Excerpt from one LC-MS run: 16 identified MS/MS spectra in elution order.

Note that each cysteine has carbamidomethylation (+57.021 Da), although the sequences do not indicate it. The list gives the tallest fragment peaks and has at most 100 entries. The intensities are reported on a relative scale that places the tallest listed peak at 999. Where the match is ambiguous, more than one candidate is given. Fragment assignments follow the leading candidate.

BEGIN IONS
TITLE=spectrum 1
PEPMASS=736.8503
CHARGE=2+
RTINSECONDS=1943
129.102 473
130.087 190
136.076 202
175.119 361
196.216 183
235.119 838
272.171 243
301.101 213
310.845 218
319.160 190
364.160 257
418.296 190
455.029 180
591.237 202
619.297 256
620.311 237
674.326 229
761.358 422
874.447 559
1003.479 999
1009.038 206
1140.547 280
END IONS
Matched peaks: y1 +R at 175.119 | y6 at 674.326 | y7 +S at 761.358 | y8 +L at 874.447 | y9 +E at 1003.479 | y10 +H at 1140.547 | y11++ +P at 619.297 | int PH at 235.119
Best candidate: SFPHELSGGEQQR as its M+1 isotope, probability 0.99

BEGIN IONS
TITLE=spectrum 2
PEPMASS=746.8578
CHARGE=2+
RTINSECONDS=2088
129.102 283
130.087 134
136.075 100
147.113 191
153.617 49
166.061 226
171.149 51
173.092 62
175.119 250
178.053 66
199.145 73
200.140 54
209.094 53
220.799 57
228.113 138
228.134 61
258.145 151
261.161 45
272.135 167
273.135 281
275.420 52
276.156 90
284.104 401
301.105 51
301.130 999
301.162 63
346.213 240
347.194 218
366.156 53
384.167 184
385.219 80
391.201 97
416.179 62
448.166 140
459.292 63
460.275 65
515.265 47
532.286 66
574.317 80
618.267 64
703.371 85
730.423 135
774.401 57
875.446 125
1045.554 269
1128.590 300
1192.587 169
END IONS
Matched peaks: y1 +K at 147.113 | y2 +E at 276.156 | y3 +A at 347.194 | y4 +I at 460.275 | y5 +N at 574.317 | y6 +E at 703.371 | y7 +A at 774.401 | y8 +T at 875.446 | y10 +GI at 1045.554 | y11 +M[Oxidation] at 1192.587 | b2 +YH at 301.130 | b3 +M[Oxidation] at 448.166 | b5 +GI at 618.267 | y1-H2O at 129.102 | y1-NH3 at 130.087 | y2-H2O at 258.145 | y11-CH4SO at 1128.590 | b3-CH4SO at 384.167 | a2 at 273.135 | int TA at 173.092 | int NI-CO at 200.140 | int NI at 228.134 | int TAEN at 416.179 | imm(Y) at 136.075
Best candidate: YHM[Oxidation]GITAENIAEK, probability 0.90 or YHM[Oxidation]GITAENLAEK, probability 0.10

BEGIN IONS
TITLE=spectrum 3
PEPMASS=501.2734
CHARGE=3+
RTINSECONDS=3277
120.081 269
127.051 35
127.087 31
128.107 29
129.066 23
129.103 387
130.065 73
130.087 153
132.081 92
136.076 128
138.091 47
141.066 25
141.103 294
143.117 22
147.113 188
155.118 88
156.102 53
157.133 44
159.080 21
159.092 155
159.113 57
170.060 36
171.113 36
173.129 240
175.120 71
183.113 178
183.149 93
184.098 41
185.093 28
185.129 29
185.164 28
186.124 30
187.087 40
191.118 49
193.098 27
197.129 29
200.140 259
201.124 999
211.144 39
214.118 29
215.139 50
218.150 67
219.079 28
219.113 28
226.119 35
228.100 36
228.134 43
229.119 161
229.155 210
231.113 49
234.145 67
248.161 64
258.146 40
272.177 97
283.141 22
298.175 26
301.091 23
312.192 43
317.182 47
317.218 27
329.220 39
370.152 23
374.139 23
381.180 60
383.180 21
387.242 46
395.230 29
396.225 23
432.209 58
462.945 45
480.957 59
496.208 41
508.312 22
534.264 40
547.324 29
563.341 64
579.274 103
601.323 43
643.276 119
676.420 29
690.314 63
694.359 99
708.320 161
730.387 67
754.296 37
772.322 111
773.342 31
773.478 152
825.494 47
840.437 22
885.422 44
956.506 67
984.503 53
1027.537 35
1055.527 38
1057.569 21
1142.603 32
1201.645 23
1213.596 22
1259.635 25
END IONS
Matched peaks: y1 +K at 147.113 | y2 +A at 218.150 | y3 +V at 317.218 | y3++ at 159.113 | y8 at 825.494 | y12 at 1201.645 | y12++ at 601.323 | y13++ +W at 694.359 | y1-H2O at 129.103 | y1-NH3 at 130.087 | y2-H2O at 200.140 | y2-NH3 at 201.124 | a2 at 272.177 | int SAV at 258.146 | imm(W) at 159.092
Best candidate: IWGSTMPRPSAVAK as its M+1 isotope, probability 0.99

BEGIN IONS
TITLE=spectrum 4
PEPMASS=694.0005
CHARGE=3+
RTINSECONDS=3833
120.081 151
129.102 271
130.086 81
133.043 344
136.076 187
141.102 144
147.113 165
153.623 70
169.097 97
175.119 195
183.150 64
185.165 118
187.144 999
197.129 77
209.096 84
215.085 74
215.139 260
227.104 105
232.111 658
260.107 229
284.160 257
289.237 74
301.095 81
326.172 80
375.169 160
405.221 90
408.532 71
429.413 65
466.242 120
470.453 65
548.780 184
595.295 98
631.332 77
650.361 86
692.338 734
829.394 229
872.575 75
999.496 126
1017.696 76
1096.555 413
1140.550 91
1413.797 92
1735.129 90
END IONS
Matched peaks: y1 +R at 175.119 | y3 +YQ at 466.242 | y5 +PE at 692.338 | y6 +H at 829.394 | y8 +GL at 999.496 | y9 +P at 1096.555 | y9++ at 548.780 | b2 +TI at 215.139 | b3 +C at 375.169 | b2-H2O at 197.129 | a2 at 187.144 | int PE at 227.104 | int CV-CO at 232.111 | int CV at 260.107 | int PGLH at 405.221 | imm(C(cam)) at 133.043 | imm(Y) at 136.076
Best candidate: TICVYSGSNPGLHPEYQR as its M+2 isotope, probability 0.98

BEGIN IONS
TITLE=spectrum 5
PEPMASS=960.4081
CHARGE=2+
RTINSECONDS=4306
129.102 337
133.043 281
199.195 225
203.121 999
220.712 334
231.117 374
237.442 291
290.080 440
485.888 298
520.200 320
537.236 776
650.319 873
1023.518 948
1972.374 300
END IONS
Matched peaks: y4 at 537.236 | y5 +L at 650.319 | y8 +PYI at 1023.518 | b2 +MV at 231.117 | y1-H2O at 129.102 | y4-NH3 at 520.200 | a2 at 203.121 | int CE at 290.080 | imm(C(cam)) at 133.043
Best candidate: MVCEM[Oxidation]DNPYILCTEK as its M+1 isotope, probability 0.90

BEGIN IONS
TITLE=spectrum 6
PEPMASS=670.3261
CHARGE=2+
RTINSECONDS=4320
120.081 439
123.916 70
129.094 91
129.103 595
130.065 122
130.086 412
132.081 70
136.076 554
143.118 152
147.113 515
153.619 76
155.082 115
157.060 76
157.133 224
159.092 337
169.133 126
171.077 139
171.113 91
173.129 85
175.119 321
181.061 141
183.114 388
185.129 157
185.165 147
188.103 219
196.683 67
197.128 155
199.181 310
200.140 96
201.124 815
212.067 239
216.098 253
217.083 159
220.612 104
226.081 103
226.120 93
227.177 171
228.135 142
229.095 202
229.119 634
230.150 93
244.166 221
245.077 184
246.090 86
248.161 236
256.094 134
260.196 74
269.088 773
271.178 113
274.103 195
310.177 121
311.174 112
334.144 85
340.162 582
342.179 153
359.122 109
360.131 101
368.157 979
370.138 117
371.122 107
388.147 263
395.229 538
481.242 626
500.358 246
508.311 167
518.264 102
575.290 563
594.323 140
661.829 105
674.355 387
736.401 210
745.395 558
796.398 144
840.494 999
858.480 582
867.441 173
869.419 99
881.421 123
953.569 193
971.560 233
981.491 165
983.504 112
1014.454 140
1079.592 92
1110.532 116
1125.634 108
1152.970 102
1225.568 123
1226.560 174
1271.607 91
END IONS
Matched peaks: y1 +K at 147.113 | y2 +T at 248.161 | y3 +F at 395.229 | y4 +I at 508.311 | y6 +NN at 736.401 | y7 +M at 867.441 | y8 +N at 981.491 | y9 +E at 1110.532 | y10 +D at 1225.568 | b2 +ID at 229.119 | y1-H2O at 129.103 | y1-NH3 at 130.086 | y2-H2O at 230.150 | a2 at 201.124 | int NNI at 342.179 | int DEN at 359.122 | imm(F) at 120.081
Best candidate: IDENMNNIFTK as its M+1 isotope, probability 0.99

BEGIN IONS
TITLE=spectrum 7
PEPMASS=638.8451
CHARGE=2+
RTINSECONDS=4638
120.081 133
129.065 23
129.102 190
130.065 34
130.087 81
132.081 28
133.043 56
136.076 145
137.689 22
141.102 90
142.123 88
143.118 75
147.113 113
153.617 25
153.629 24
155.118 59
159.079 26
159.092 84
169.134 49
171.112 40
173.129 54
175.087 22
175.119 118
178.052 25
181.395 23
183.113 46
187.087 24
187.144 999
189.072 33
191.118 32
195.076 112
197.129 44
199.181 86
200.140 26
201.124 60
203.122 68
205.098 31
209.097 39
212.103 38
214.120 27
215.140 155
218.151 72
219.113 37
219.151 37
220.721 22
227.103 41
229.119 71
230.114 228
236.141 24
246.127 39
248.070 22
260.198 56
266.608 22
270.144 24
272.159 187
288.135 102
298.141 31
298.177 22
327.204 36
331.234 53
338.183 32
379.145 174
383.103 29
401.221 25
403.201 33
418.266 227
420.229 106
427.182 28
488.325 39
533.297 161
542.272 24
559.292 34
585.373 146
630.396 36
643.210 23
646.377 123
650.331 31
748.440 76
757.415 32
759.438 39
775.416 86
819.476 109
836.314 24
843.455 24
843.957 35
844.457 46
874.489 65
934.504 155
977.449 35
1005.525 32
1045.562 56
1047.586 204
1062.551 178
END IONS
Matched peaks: y1 +K at 147.113 | y2 +A at 218.151 | y3 +I at 331.234 | y4 +S at 418.266 | y5 +N[Deamidated] at 533.297 | y6 +L at 646.377 | y7 +E at 775.416 | y8 +V at 874.489 | y9 +M at 1005.525 | y10 +G at 1062.551 | b2 +TI at 215.140 | b3 +G at 272.159 | b4 +M at 403.201 | y1-H2O at 129.102 | y1-NH3 at 130.087 | y2-H2O at 200.140 | y2-NH3 at 201.124 | y7-H2O at 757.415 | b2-H2O at 197.129 | a2 at 187.144 | int GMV at 288.135 | int IGMV at 401.221
Best candidate: TIGMVELN[Deamidated]SIAK, probability 0.99

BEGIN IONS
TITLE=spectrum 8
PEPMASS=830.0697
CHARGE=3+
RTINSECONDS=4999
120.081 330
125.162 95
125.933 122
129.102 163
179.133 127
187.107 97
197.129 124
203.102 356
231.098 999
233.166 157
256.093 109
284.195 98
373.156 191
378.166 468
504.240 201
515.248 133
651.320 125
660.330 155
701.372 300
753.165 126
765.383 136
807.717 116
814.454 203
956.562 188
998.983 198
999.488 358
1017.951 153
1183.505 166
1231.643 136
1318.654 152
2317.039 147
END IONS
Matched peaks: y8 at 701.372 | y9 +I at 814.454 | y15 at 1318.654 | y21++ at 998.983 | b2 +TE at 231.098 | b3 +F at 378.166 | y15-NH3++ at 651.320 | a2 at 203.102 | int PV at 197.129 | imm(F) at 120.081 | y21++ iso1 at 999.488
Best candidate: TEFIPVESEHSSMGAAIGAQAAGAR as its M+1 isotope, probability 0.90

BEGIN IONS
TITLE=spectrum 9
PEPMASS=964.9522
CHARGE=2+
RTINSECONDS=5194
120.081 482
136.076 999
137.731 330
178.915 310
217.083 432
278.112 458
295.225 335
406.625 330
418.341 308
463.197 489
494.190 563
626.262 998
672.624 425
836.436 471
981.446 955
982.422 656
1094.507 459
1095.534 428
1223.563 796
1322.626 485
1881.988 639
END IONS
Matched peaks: y9 at 981.446 | y10 +L at 1094.507 | y11 +E at 1223.563 | y12 +V at 1322.626 | b2 +TD at 217.083 | b4 +YN at 494.190 | int YN at 278.112 | imm(Y) at 136.076
Best candidate: TDYNLVELGGANRYETN, probability 0.90

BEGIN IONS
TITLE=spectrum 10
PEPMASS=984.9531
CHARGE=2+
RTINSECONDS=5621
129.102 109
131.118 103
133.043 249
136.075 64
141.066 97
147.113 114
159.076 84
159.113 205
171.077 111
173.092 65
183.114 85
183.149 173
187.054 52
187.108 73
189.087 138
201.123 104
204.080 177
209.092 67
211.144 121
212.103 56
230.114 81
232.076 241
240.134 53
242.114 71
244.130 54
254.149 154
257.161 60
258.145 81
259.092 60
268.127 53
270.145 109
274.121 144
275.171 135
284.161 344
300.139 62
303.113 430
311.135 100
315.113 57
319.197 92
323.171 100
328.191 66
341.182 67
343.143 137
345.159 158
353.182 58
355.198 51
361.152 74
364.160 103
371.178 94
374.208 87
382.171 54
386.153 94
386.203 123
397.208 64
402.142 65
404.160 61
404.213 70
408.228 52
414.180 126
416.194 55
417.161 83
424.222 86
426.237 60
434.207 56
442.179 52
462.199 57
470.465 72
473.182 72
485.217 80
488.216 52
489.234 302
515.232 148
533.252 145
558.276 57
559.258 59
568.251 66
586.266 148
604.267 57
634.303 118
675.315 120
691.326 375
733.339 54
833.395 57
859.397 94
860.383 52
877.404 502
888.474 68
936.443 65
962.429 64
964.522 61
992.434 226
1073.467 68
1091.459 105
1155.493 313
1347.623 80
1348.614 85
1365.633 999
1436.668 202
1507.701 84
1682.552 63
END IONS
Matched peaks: y1 +K at 147.113 | y2 +Q at 275.171 | y3 +E at 404.213 | y4 +E at 533.252 | y5 +T at 634.303 | y6 +G at 691.326 | y7 +W at 877.404 | y8 +D at 992.434 | y9 +Y at 1155.493 | y11 +PI at 1365.633 | y13 +AA at 1507.701 | b2 +TS at 189.087 | b4 +LC at 462.199 | b6 +AA at 604.267 | b13 at 1436.668 | y1-H2O at 129.102 | y2-H2O at 257.161 | y2-NH3 at 258.145 | y3-H2O at 386.203 | y7-H2O at 859.397 | y7-NH3 at 860.383 | y11-H2O at 1347.623 | y11-NH3 at 1348.614 | b2-H2O at 171.077 | b3-H2O at 284.161 | b5-H2O at 515.232 | b6-H2O at 586.266 | a4 at 434.207 | int GT-H2O at 141.066 | int GT at 159.076 | int SL-H2O at 183.114 | int PI-CO at 183.149 | int SL at 201.123 | int CA-CO at 204.080 | int PI at 211.144 | int CA at 232.076 | int AAP at 240.134 | int EE at 259.092 | int LC at 274.121 | int CAA at 303.113 | int SLC-H2O at 343.143 | int LCA at 345.159 | int SLC at 361.152 | int PIY at 374.208 | int LCAA at 416.194 | int GTEE at 417.161 | int PIYD at 489.234 | int PIYDW at 675.315 | imm(C(cam)) at 133.043 | imm(Y) at 136.075
Best candidate: TSLCAAPIYDWGTEEQK, probability 0.99

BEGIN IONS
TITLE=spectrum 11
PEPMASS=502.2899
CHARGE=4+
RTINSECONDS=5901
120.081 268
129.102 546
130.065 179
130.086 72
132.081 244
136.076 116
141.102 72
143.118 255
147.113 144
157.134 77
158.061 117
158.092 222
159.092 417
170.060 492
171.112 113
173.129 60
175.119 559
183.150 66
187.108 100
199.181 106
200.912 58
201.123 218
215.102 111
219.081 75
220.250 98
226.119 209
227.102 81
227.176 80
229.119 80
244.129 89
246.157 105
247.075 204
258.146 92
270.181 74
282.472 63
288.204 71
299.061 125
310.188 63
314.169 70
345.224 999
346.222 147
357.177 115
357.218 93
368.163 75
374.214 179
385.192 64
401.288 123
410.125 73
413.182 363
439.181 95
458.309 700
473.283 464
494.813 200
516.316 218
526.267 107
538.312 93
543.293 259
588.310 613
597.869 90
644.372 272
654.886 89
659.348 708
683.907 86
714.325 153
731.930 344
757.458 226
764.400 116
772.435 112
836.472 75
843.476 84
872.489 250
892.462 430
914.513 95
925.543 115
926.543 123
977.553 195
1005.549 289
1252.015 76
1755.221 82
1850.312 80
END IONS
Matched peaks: y1 +R at 175.119 | y2 +I at 288.204 | y3 +G at 345.224 | y4 +L at 458.309 | y9 at 925.543 | y11++ +LR at 597.869 | y12++ +N at 654.886 | y14++ +PG at 731.930 | b4 at 543.293 | y1-NH3 at 158.092 | b3-NH3 at 413.182 | b4-NH3 at 526.267 | int PGNLR at 538.312 | imm(W) at 159.092 | y9 iso1 at 926.543
Best candidate: WDKLPGNLRPEAGLLGIR as its M+1 isotope, probability 0.90

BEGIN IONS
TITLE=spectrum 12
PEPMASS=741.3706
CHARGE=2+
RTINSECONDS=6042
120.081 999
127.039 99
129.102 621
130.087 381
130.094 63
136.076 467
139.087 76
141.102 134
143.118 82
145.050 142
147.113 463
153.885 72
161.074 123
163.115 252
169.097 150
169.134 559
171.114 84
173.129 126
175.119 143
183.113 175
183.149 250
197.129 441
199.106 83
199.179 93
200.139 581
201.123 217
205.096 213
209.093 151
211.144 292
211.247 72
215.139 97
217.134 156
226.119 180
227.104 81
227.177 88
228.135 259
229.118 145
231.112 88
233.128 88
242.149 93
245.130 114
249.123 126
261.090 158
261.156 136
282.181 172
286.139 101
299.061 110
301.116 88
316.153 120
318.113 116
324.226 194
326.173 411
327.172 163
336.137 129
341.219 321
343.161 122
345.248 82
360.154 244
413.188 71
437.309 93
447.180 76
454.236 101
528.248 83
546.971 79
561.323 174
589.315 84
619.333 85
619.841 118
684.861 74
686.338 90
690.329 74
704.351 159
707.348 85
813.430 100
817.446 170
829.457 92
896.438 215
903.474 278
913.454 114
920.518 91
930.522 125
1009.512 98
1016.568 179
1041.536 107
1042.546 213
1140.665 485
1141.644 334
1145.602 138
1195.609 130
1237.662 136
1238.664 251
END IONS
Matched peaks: y1 +K at 147.113 | y3 +VV at 345.248 | y5 +SE at 561.323 | y8 +NDI at 903.474 | y9 +I at 1016.568 | y10 +E at 1145.602 | b2 +FG at 205.096 | b3 +M at 336.137 | y1-H2O at 129.102 | y1-NH3 at 130.087 | imm(F) at 120.081
Best candidate: FGMEINDISEVVK as its M+1 isotope, probability 0.99

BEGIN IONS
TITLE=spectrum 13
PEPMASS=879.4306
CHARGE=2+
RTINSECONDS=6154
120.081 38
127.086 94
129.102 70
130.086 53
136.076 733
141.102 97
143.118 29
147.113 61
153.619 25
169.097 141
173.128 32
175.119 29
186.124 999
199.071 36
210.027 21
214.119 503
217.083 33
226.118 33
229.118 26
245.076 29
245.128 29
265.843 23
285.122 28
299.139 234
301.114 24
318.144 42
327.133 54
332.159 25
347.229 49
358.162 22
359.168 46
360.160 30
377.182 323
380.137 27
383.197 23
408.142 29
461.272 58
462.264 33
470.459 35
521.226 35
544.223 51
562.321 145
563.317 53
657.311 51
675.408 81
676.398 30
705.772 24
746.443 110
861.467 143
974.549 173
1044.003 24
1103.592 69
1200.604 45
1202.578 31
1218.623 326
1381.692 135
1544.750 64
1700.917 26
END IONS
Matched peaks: y1 +K at 147.113 | y3 +SI at 347.229 | y4 +N at 461.272 | y5 +T at 562.321 | y6 +L at 675.408 | y7 +A at 746.443 | y8 +D at 861.467 | y9 +I at 974.549 | y10 +E at 1103.592 | y11 +N[Deamidated] at 1218.623 | y12 +Y at 1381.692 | y13 +Y at 1544.750 | b2 +NV at 214.119 | b3 +Y at 377.182 | y1-H2O at 129.102 | y1-NH3 at 130.086 | y11-H2O at 1200.604 | b3-H2O at 359.168 | b3-NH3 at 360.160 | a2 at 186.124 | int N[Deamidated]E-CO at 217.083 | int ID at 229.118 | int N[Deamidated]E at 245.076 | int YY-CO at 299.139 | int YY at 327.133 | int N[Deamidated]EI at 358.162 | int YN[Deamidated]E at 408.142 | int YN[Deamidated]EI at 521.226 | imm(Y) at 136.076
Best candidate: NVYYN[Deamidated]EIDALTNSIK, probability 0.99

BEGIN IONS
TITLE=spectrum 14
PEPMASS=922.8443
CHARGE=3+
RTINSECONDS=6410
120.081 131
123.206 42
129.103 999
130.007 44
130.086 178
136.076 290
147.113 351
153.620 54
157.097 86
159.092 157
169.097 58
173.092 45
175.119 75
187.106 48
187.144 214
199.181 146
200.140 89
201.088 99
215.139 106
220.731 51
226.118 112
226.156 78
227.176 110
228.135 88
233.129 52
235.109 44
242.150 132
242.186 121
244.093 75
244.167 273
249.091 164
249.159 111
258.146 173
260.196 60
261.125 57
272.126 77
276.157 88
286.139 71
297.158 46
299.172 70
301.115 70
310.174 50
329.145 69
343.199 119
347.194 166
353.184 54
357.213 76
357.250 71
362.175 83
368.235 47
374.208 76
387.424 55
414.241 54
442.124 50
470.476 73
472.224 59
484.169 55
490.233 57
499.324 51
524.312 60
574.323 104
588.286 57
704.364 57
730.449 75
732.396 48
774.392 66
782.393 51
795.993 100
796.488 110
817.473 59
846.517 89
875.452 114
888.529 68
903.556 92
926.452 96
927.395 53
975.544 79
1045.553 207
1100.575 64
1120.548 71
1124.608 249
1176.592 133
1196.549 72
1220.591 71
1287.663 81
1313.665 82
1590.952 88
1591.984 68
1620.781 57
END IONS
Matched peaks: y1 +K at 147.113 | y2 +I at 260.196 | y15 at 1590.952 | y15++ at 795.993 | y16++ +T at 846.517 | b2 +M[Oxidation]T at 249.091 | b3 +I at 362.175 | b4 +Q at 490.233 | y1-H2O at 129.103 | y1-NH3 at 130.086 | y2-H2O at 242.186 | b4-H2O at 472.224 | y15++ iso1 at 796.488
Best candidate: M[Oxidation]TIQDQEVITPQALINIRPVAASIK as its M+1 isotope, probability 0.85

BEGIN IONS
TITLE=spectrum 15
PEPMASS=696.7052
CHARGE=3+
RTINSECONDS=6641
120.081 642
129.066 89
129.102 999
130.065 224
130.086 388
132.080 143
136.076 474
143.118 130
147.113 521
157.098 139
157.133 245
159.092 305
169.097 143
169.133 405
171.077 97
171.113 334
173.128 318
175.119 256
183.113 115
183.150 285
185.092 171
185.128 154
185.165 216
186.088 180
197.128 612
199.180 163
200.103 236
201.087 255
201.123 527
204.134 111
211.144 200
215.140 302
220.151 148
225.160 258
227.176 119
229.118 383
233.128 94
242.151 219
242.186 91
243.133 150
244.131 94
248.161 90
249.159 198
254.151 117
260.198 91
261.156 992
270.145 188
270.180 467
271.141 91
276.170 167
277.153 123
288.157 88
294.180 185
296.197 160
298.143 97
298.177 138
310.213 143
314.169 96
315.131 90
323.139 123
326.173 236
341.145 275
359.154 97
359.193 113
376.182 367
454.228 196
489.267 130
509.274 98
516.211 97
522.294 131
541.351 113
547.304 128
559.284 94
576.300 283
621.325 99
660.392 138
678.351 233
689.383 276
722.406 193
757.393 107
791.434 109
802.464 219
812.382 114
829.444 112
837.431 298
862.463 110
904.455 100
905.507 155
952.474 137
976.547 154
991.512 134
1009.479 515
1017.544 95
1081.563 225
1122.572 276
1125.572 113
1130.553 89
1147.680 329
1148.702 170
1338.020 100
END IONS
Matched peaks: y1 +K at 147.113 | y2 +N at 261.156 | y4 +LN[Deamidated] at 489.267 | y5 +S at 576.300 | y6 +L at 689.383 | y7 +I at 802.464 | b2 +VE at 229.118 | b3 +F at 376.182 | b7 at 829.444 | b9 +WD at 1130.553 | y1-H2O at 129.102 | y1-NH3 at 130.086 | y2-NH3 at 244.131 | y3-NH3 at 359.154 | y11-H2O++ at 621.325 | a2 at 201.123 | int GVI at 270.180 | int PVE at 326.173 | imm(F) at 120.081 | imm(W) at 159.092
Best candidate: VEFKPVEWDGVILSLN[Deamidated]NK, probability 0.95

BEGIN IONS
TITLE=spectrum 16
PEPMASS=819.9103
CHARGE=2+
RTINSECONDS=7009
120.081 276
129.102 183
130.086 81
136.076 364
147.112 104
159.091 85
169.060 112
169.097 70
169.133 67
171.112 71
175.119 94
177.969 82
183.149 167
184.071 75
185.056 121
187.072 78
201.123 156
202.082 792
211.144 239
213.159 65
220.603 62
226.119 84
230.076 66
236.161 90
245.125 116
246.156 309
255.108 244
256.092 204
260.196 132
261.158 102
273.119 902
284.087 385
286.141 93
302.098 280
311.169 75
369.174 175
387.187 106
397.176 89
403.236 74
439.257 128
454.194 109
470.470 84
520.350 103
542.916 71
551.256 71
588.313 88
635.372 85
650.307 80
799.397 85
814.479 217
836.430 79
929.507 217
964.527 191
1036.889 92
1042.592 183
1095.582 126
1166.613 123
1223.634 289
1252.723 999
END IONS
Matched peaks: y1 +K at 147.112 | y2 +L at 260.196 | y4 +FI at 520.350 | y5 +D at 635.372 | y7++ +LE at 439.257 | y8 +S at 964.527 | y9 +M at 1095.582 | y10 +A at 1166.613 | y11 +G at 1223.634 | b2 +EG at 187.072 | b3 +D at 302.098 | y1-H2O at 129.102 | y1-NH3 at 130.086 | b2-H2O at 169.060 | b3-H2O at 284.087 | b4-H2O at 397.176 | b5-H2O at 454.194 | int GDI at 286.141 | imm(F) at 120.081
Best candidate: EGDIGAMSLEDFILK as its M+1 isotope, probability 0.99

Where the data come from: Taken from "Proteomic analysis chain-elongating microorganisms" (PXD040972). Recorded for this sample: organism: Clostridium kluyveri-dominated enrichment culture; material: cell pellet; medium: mineral medium. The peptides come from proteins digested with trypsin. Data were collected with HCD fragmentation on Q Exactive.